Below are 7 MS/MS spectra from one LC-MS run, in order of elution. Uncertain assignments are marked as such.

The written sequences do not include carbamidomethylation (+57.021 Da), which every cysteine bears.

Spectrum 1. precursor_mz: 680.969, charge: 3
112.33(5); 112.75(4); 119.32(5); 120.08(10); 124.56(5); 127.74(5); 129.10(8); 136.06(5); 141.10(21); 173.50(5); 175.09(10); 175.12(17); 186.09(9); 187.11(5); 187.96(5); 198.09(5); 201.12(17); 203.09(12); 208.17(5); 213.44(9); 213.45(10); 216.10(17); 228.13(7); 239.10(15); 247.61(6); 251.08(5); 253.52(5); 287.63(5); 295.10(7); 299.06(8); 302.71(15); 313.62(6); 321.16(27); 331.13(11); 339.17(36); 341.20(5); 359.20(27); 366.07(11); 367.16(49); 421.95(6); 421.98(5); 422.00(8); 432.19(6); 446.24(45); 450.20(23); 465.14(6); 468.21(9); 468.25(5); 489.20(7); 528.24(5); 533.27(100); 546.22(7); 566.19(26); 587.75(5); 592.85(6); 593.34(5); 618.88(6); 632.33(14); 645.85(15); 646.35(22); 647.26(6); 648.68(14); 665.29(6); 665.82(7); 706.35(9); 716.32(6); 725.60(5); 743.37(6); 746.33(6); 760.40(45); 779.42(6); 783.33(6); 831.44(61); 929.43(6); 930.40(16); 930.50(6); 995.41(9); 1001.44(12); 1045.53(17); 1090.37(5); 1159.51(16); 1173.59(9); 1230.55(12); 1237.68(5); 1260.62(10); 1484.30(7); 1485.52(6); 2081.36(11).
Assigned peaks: 175.12 y1 +R | 359.20 y3 +PS | 446.24 y4 +S | 533.27 y5 +S | 646.35 y6 +L | 760.40 y7 +N | 831.44 y8 +A | 930.50 y9 +V | 1045.53 y10 +D | 1173.59 y11 +Q | 1260.62 y12 +S | 366.07 b3 +[Gln->pyro-Glu]-QS[Phospho]S | 465.14 b4 +V | 566.19 b5 +T | 341.20 y3-H2O | 743.37 y7-NH3 | 367.16 b4-H3PO4 | 468.21 b5-H3PO4 | 186.09 internal-AN | 187.11 internal-SV | 198.09 internal-SQ-H2O | 201.12 internal-VT | 216.10 internal-SQ | 228.13 internal-NL | 331.13 internal-SQD
Shortlist:
1) [Gln->pyro-Glu]-QS[Phospho]SVTSQSQDVANLSSPSR - medium, 65%
2) [Gln->pyro-Glu]-QSS[Phospho]VTSQSQDVANLSSPSR - very low, 35%
Too few site-determining ions to place the modification firmly.

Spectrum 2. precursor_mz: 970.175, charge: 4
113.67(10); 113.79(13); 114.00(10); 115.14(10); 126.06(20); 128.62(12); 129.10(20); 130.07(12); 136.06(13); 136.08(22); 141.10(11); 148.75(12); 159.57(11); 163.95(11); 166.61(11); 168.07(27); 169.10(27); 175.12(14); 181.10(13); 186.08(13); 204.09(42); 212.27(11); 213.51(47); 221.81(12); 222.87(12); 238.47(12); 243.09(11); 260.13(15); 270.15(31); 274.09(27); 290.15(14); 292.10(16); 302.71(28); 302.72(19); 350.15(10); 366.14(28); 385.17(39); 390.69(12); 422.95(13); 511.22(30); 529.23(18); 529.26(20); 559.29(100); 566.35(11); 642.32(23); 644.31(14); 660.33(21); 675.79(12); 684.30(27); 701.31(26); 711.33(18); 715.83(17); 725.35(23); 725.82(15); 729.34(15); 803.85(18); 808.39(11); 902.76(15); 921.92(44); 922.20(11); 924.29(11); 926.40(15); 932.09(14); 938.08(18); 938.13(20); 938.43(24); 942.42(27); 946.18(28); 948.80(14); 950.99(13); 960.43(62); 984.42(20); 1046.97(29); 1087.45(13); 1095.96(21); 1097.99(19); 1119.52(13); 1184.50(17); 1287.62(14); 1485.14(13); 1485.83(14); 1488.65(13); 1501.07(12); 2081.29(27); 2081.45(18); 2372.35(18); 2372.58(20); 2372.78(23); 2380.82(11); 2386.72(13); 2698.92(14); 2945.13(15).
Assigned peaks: 175.12 y1 +R | 290.15 y2 +D | 559.29 y5 +PAT | 660.33 y6 +T | 1119.52 y11 | 1287.62 y13 +PA | 644.31 y13(2+) | 260.13 b3 +SAT | 529.26 b6 +PAT | 701.31 b8 +DG | 960.43 b11 +SAT | 1488.65 b17 | 642.32 y6-H2O | 725.82 y14-H2O(2+) | 1046.97 y21-NH3(2+) | 942.42 b11-H2O | 270.15 internal-ATP | 385.17 internal-PATD | 529.23 internal-PATDGS
Shortlist:
1) SATPATDGSATPATDGSVT[Phospho]PATDGSIT[Phospho]PATDGSVTPATDR - very low, 25%
2) SATPATDGSATPATDGSVT[Phospho]PATDGS[Phospho]ITPATDGSVTPATDR - very low, 15%
3) SATPATDGSATPATDGSVTPATDGS[Phospho]IT[Phospho]PATDGSVTPATDR - very low, 10%
4) SATPATDGSATPATDGSVT[Phospho]PAT[Phospho]DGSITPATDGSVTPATDR - very low, 10%
5) none of these - low, 40%
Too few site-determining ions to place the modification firmly.

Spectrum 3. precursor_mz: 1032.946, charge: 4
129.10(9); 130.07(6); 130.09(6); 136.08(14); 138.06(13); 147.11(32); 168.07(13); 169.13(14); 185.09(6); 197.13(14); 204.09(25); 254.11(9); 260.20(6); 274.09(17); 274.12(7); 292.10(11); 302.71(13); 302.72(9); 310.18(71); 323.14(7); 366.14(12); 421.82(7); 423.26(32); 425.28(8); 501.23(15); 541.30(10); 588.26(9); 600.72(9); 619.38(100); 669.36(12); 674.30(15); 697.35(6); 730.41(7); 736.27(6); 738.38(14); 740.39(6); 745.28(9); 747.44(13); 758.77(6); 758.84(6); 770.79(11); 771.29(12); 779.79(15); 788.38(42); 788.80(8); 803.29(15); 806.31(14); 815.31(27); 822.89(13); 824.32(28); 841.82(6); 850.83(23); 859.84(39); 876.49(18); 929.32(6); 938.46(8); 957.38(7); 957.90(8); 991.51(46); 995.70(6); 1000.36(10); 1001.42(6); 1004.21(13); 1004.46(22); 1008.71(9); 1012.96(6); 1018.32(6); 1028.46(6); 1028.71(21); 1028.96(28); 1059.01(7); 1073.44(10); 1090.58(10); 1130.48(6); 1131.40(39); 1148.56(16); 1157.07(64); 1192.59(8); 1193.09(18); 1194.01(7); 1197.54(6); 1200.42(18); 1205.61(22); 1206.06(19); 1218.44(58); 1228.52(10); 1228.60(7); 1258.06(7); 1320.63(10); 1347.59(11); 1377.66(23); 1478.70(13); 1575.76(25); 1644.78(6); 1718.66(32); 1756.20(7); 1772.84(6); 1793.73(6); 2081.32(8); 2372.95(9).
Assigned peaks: 147.11 y1 +K | 310.18 y2 +Y | 423.26 y3 +I | 619.38 y5 +PV | 747.44 y6 +Q | 876.49 y7 +E | 991.51 y8 +D | 1090.58 y9 +V | 1205.61 y10 +D | 1320.63 y11 +D | 1377.66 y12 +G | 1478.70 y13 +T | 1575.76 y14 +P | 788.38 y14(2+) | 1206.06 y22(2+) | 274.12 b2 +IC | 929.32 b8 | 1000.36 b9 +A | 1131.40 b10 +M | 1218.44 b11 +S | 745.28 b14(2+) +PSS | 788.80 b15(2+) +S | 824.32 b16(2+) +A | 1718.66 b17 +A | 859.84 b17(2+) | 957.90 b19(2+) +PV | 1001.42 b20(2+) +S | 1073.44 b22(2+) +SG | 1194.01 b24(2+) +LQ | 129.10 y1-H2O | 130.09 y1-NH3 | 730.41 y6-NH3 | 1644.78 y15-H3PO4 | 822.89 y15-H3PO4(2+) | 1772.84 y16-H3PO4 | 1059.01 y20-H3PO4(2+) | 1157.07 y22-H3PO4(2+) | 1197.54 y22-NH3(2+) | 1192.59 y23-H3PO4(2+) | 1200.42 b11-H2O | 600.72 b11-H2O(2+) | 736.27 b14-H2O(2+) | 779.79 b15-H2O(2+) | 815.31 b16-H2O(2+) | 850.83 b17-H2O(2+) | 169.13 internal-PV-CO | 185.09 internal-SP | 197.13 internal-PV | 501.23 internal-PSSSAA | 541.30 internal-PVSSGL | 136.08 Imm-Y | 1193.09 y23-H3PO4(2+)+i
Shortlist:
1) ICDGHGCEAMSPSSSAAPVSSGLQS[Phospho]PTGDDVDEQPVIYK - high, 99%

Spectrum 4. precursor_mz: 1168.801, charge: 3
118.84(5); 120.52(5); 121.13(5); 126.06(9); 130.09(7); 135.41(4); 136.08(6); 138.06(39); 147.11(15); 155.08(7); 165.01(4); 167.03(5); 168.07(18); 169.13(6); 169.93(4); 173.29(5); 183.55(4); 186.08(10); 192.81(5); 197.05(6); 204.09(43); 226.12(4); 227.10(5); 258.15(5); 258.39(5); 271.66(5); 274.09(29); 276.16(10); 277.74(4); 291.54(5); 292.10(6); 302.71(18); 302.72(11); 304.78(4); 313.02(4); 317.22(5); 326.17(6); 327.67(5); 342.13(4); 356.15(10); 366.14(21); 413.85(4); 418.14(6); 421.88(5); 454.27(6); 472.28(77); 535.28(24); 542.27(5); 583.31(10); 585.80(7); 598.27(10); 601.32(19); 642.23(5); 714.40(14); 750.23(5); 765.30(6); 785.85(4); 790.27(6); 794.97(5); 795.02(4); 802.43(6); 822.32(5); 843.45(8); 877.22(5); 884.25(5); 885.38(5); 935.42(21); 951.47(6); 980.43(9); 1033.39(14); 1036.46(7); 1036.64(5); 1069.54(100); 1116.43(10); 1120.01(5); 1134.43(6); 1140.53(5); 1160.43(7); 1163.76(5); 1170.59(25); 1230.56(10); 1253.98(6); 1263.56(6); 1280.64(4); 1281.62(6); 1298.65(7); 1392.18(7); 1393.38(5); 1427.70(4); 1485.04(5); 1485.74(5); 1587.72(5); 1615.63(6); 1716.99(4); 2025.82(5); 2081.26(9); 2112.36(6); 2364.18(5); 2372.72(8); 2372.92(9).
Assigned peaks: 147.11 y1 +K | 276.16 y2 +E | 472.28 y4 +PV | 601.32 y5 +E | 714.40 y6 +L | 843.45 y7 +E | 1069.54 y9 +PE | 535.28 y9(2+) | 1170.59 y10 +T | 585.80 y10(2+) | 1298.65 y11 +Q | 1427.70 y12 +E | 1587.72 y13 +C | 980.43 y17(2+) | 155.08 b2 +GP | 226.12 b3 +A | 1033.39 b10 | 1134.43 b11 +T | 130.09 y1-NH3 | 258.15 y2-H2O | 454.27 y4-H2O | 583.31 y5-H2O | 1280.64 y11-H2O | 1281.62 y11-NH3 | 785.85 y13-NH3(2+) | 765.30 b8-H3PO4 | 822.32 b9-H3PO4 | 935.42 b10-H3PO4 | 1036.46 b11-H3PO4 | 1116.43 b11-H2O | 227.10 internal-PE | 326.17 internal-EPV | 342.13 internal-PDE | 356.15 internal-PEE | 418.14 internal-CEQ | 598.27 internal-PEELE
Shortlist:
1) GPAES[Phospho]PDEGITTT[Phospho]EGEGECEQTPEELEPVEK - medium, 65%
2) GPAES[Phospho]PDEGITT[Phospho]TEGEGECEQTPEELEPVEK - very low, 35%
Too few site-determining ions to place the modification firmly.

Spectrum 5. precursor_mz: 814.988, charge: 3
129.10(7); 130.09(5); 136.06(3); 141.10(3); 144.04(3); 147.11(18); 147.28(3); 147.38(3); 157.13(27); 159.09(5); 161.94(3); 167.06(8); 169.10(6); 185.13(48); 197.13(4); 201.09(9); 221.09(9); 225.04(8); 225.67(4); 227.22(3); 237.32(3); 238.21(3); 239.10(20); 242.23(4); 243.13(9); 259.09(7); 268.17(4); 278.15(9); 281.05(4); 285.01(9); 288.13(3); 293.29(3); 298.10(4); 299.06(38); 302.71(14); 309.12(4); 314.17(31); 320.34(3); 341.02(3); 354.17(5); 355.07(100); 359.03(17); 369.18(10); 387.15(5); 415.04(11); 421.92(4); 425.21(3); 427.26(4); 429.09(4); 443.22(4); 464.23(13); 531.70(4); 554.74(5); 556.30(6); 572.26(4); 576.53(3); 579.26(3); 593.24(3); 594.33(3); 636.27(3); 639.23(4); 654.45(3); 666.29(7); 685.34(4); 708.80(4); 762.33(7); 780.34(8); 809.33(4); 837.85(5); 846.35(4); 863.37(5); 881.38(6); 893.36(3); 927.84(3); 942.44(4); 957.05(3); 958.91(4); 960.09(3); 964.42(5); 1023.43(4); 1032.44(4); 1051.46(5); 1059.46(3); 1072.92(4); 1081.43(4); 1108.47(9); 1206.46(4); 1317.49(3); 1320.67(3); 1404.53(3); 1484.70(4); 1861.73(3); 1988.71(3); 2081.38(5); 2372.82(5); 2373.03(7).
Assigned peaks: 147.11 y1 +K | 278.15 y2 +M | 464.23 y3 +W | 579.26 y4 +D | 666.29 y5 +S | 780.34 y6 +N | 881.38 y7 +T | 531.70 y8(2+) +T[Phospho] | 1206.46 y10 +GS | 185.13 b2 +IA | 314.17 b3 +E | 427.26 b4 +L | 556.30 b5 +E | 685.34 b6 +E | 942.44 b8 +EQ | 129.10 y1-H2O | 130.09 y1-NH3 | 762.33 y6-H2O | 863.37 y7-H2O | 964.42 y8-H3PO4 | 1051.46 y9-H3PO4 | 1108.47 y10-H3PO4 | 554.74 y10-H3PO4(2+) | 1317.49 y11-NH3 | 157.13 a2 | 387.15 internal-EEQ | 443.22 internal-AELE | 159.09 Imm-W
Shortlist:
1) IAELEEEQS[Phospho]QGST[Phospho]TNSDWMK - low, 55%
2) IAELEEEQS[Phospho]QGS[Phospho]TTNSDWMK - very low, 35%
3) IAELEEEQS[Phospho]QGSTT[Phospho]NSDWMK - very low, 5%
Too few site-determining ions to place the modification firmly.

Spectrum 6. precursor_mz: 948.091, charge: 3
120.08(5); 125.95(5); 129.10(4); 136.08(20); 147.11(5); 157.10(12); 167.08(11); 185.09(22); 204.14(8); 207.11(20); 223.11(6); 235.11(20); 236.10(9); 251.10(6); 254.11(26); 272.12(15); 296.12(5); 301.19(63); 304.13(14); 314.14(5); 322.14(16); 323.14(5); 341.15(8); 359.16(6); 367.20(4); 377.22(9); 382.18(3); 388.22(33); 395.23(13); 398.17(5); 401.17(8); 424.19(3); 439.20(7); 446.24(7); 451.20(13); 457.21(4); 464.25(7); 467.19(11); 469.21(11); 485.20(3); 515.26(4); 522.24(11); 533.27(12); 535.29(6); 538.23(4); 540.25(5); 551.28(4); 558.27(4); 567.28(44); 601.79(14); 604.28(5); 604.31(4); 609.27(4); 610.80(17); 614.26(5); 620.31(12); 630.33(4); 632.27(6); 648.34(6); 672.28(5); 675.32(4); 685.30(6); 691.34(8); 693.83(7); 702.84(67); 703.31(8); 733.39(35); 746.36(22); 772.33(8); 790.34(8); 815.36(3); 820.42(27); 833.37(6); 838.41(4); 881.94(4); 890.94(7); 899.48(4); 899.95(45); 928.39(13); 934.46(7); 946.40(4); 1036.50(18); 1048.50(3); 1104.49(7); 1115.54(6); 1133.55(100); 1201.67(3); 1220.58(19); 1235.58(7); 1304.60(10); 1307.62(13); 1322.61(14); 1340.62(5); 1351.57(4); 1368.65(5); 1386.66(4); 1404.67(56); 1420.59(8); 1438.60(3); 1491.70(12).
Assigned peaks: 147.11 y1 +K | 204.14 y2 +G | 301.19 y3 +P | 388.22 y4 +S | 535.29 y5 +F | 733.39 y7 +PT | 367.20 y7(2+) | 820.42 y8 +S | 1036.50 y10 +SE | 1133.55 y11 +P | 567.28 y11(2+) | 1220.58 y12 +S | 610.80 y12(2+) | 1307.62 y13 +S | 1404.67 y14 +P | 702.84 y14(2+) | 1491.70 y15 +S | 746.36 y15(2+) | 899.95 y18(2+) +PPL | 235.11 b2 +AY | 322.14 b3 +S | 485.20 b4 +Y | 632.27 b5 +F | 703.31 b6 +A | 790.34 b7 +S | 1351.57 b12 | 1438.60 b13 +S | 129.10 y1-H2O | 1115.54 y11-H2O | 558.27 y11-H2O(2+) | 601.79 y12-H2O(2+) | 1386.66 y14-H2O | 693.83 y14-H2O(2+) | 890.94 y18-H2O(2+) | 934.46 y19-H3PO4(2+) | 304.13 b3-H2O | 467.19 b4-H2O | 614.26 b5-H2O | 685.30 b6-H2O | 772.33 b7-H2O | 946.40 b9-H3PO4 | 1340.62 b13-H3PO4 | 1420.59 b13-H2O | 207.11 a2 | 457.21 a4 | 604.28 a5 | 675.32 a6 | 157.10 internal-SP-CO | 167.08 internal-SP-H2O | 185.09 internal-SP | 223.11 internal-YS-CO | 251.10 internal-YS | 254.11 internal-SPS-H2O | 272.12 internal-SPS | 296.12 internal-PSE-H2O | 314.14 internal-PSE | 359.16 internal-SPSS | 382.18 internal-YFA | 395.23 internal-PPLS | 398.17 internal-SYF | 401.17 internal-SPSE | 469.21 internal-SYFA | 120.08 Imm-F | 136.08 Imm-Y
Shortlist:
1) AYSYFASSS[Phospho]PPLSPSSPSESPTFSPGK - fairly high, 95%

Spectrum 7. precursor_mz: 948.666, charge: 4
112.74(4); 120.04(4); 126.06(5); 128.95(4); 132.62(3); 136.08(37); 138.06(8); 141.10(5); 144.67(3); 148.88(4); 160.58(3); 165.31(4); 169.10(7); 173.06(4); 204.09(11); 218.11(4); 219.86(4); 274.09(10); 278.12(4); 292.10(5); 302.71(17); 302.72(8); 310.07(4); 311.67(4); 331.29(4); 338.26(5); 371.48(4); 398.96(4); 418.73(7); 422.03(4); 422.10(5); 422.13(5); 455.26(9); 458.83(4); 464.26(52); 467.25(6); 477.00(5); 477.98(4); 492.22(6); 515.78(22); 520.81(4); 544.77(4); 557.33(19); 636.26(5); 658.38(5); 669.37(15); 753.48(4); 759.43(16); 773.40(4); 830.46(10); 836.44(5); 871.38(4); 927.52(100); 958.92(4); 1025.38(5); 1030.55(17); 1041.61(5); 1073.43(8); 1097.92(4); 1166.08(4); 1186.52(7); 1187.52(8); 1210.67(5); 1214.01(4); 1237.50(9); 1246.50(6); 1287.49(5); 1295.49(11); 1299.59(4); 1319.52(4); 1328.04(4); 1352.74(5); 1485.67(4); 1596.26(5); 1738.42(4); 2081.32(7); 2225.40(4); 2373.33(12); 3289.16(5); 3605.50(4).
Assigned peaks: 557.33 y5 | 658.38 y6 +T | 759.43 y7 +T | 830.46 y8 +A | 927.52 y9 +P | 464.26 y9(2+) | 520.81 y10(2+) +L | 871.38 b8 | 1073.43 b10 +SD | 1186.52 b11 +I | 1299.59 b12 +L | 455.26 y9-H2O(2+) | 292.10 b3-H2O | 492.22 b5-H3PO4 | 773.40 b8-H3PO4 | 544.77 b11-H3PO4(2+) | 141.10 internal-PA-CO | 169.10 internal-PA | 173.06 internal-GD | 136.08 Imm-Y | 1187.52 b11+i
Shortlist:
1) GHDLS[Phospho]PLASDILTNTS[Phospho]GSMDEGDDYLPATTPALEK - very low, 30%
2) GHDLS[Phospho]PLASDILTNTSGS[Phospho]MDEGDDYLPATTPALEK - very low, 25%
3) GHDLS[Phospho]PLASDILTNT[Phospho]SGSMDEGDDYLPATTPALEK - very low, 15%
4) GHDLS[Phospho]PLASDILT[Phospho]NTSGSMDEGDDYLPATTPALEK - very low, 10%
5) none of these - very low, 20%
Too few site-determining ions to place the modification firmly.

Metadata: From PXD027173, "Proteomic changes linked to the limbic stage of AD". Sample source (organism): Homo sapiens. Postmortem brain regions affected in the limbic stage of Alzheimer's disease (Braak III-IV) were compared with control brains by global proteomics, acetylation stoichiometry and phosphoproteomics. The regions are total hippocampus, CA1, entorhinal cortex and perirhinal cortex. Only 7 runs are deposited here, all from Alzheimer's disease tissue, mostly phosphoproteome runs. Recorded for this sample: material: brain tissue, perirhinal cortex; clinical group: Alzheimer's disease (Braak stage III-IV); extract: Fe(III)-IMAC phosphopeptide enrichment. Proteins were subjected to digestion with trypsin. Instrument = Q Exactive HF; fragmentation = HCD.